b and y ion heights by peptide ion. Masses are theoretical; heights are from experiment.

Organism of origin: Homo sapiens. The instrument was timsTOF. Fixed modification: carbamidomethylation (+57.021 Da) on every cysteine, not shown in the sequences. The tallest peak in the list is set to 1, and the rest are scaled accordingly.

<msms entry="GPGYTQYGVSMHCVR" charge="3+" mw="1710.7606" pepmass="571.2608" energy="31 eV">
<mz_array>274.187 286.142 395.178 434.218 476.214 554.755 571.277 604.273 618.784 669.308 702.317 750.840 769.332 779.350 789.349 888.418 923.426 945.439 1108.503 1236.561</mz_array>
<intensity_array>0.50 0.38 0.20 0.47 0.32 0.75 0.28 0.38 0.50 0.69 0.83 0.50 0.13 1.00 0.97 0.42 0.17 0.58 0.24 0.30</intensity_array>
<annotation>"y2" "y4^2" "y6^2" "y3" "b5" "y9^2" "y4" "b6" "y10^2" "y11^2" "y5" "y12^2" "b14^2" "y13^2" "y6" "y7" "b9" "y8" "y9" "y10"</annotation>
</msms>

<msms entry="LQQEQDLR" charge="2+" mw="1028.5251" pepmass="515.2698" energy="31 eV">
<mz_array>288.203 370.208 531.289 627.310 660.331 788.390 916.448</mz_array>
<intensity_array>0.76 0.34 0.84 0.53 1.00 0.63 0.57</intensity_array>
<annotation>"y2" "b3" "y4" "b5" "y5" "y6" "y7"</annotation>
</msms>

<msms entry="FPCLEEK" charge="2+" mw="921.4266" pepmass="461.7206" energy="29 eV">
<mz_array>405.159 405.198 518.282 647.286 678.313 775.365 776.328</mz_array>
<intensity_array>0.35 0.45 0.69 0.35 0.66 1.00 0.25</intensity_array>
<annotation>"b3" "y3" "y4" "b5" "y5" "y6" "b6"</annotation>
</msms>

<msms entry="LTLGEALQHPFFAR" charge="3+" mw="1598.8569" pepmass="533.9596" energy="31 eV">
<mz_array>385.245 387.706 508.277 543.796 608.317 636.828 637.346 693.370 774.405 902.463 1015.547 1086.584 1272.648</mz_array>
<intensity_array>0.33 0.61 0.81 0.62 0.52 0.35 0.67 0.65 1.00 0.24 0.07 0.45 0.67</intensity_array>
<annotation>"b4" "y6^2" "y8^2" "y9^2" "y10^2" "y11^2" "y5" "y12^2" "y6" "y7" "y8" "y9" "y11"</annotation>
</msms>

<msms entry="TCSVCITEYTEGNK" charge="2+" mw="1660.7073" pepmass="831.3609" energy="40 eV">
<mz_array>262.086 349.118 447.220 548.267 608.217 711.331 721.301 822.348 840.373 941.421 1054.505 1114.454 1214.536 1215.502 1400.636 1401.566</mz_array>
<intensity_array>0.47 0.48 0.60 0.62 0.69 0.48 0.46 0.45 0.70 1.00 0.34 0.36 0.40 0.27 0.63 0.19</intensity_array>
<annotation>"b2" "b3" "y4" "y5" "b5" "y6" "b6" "b7" "y7" "y8" "y9" "b9" "y10" "b10" "y12" "b12"</annotation>
</msms>

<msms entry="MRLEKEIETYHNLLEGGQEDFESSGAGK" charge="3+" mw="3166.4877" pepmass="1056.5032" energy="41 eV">
<mz_array>332.193 506.257 772.880 829.422 885.964 950.485</mz_array>
<intensity_array>0.82 0.51 1.00 0.62 0.99 0.26</intensity_array>
<annotation>"y4" "y6" "b12^2" "b13^2" "b14^2" "b15^2"</annotation>
</msms>

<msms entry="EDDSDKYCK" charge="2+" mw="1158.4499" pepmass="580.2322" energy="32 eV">
<mz_array>307.143 470.207 562.163 598.302 713.329 800.361 1030.415</mz_array>
<intensity_array>1.00 0.53 0.34 0.73 0.19 0.31 0.53</intensity_array>
<annotation>"y2" "y3" "b5" "y4" "y5" "y6" "y8"</annotation>
</msms>

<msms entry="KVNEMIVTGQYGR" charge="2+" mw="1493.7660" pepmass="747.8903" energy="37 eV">
<mz_array>342.214 395.204 471.256 602.297 681.331 715.381 780.400 893.484 915.497 972.518 1024.524 1153.567 1267.610</mz_array>
<intensity_array>0.42 0.60 0.55 0.44 0.05 0.36 0.47 1.00 0.18 0.47 0.24 0.12 0.14</intensity_array>
<annotation>"b3" "y3" "b4" "b5" "y6" "b6" "y7" "y8" "b8" "b9" "y9" "y10" "y11"</annotation>
</msms>

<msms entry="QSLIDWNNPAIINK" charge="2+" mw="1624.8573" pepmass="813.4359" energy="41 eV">
<mz_array>261.156 329.182 374.240 442.266 487.324 557.293 655.414 769.457 857.415 883.500 1069.579 1139.548 1184.606 1297.690</mz_array>
<intensity_array>0.54 0.41 0.72 0.54 1.00 0.38 0.81 0.58 0.06 0.54 0.19 0.26 0.06 0.53</intensity_array>
<annotation>"y2" "b3" "y3" "b4" "y4" "b5" "y6" "y7" "b7" "y8" "y9" "b10" "y10" "y11"</annotation>
</msms>

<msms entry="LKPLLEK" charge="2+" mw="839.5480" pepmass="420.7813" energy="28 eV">
<mz_array>242.186 276.155 339.239 389.239 502.324 565.407 599.376 727.471</mz_array>
<intensity_array>0.09 0.19 0.19 0.29 0.40 0.25 1.00 0.22</intensity_array>
<annotation>"b2" "y2" "b3" "y3" "y4" "b5" "y5" "y6"</annotation>
</msms>

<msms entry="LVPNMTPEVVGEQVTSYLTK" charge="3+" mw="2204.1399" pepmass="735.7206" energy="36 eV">
<mz_array>424.255 563.293 611.340 656.344 662.361 712.388 753.396 811.456 882.439 939.515 981.507 1125.579 1224.647</mz_array>
<intensity_array>0.72 1.00 0.22 0.49 0.30 0.29 0.13 0.07 0.37 0.45 0.33 0.15 0.34</intensity_array>
<annotation>"b4" "y10^2" "y5" "b6" "y12^2" "y6" "b7" "y7" "b8" "y8" "b9" "y10" "y11"</annotation>
</msms>